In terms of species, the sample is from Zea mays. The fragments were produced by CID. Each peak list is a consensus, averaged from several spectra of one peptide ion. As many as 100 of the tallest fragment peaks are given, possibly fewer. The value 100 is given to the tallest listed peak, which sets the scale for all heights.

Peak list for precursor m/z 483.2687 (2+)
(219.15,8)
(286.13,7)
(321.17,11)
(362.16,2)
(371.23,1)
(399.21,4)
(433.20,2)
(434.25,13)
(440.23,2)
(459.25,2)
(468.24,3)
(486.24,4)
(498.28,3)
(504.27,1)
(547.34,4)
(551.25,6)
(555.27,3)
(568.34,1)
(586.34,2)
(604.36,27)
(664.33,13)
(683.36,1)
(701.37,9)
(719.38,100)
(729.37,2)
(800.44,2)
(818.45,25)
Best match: FVDGLLSSK (prob. 0.99)
Modifications: none
Formula: C44H72N10O14
Matched intensity: 83%
Bond coverage: 6 of 8
Labelled peaks: a2 (219.15); int DGL (286.13); y3 (321.17); b3 (362.16); int GLLS (371.23); int DGLL (399.21); y4 (434.25); y5 (547.34); y6-H2O (586.34); y6 (604.36); y7-H2O (701.37); y7 (719.38); y8-H2O (800.44); y8 (818.45)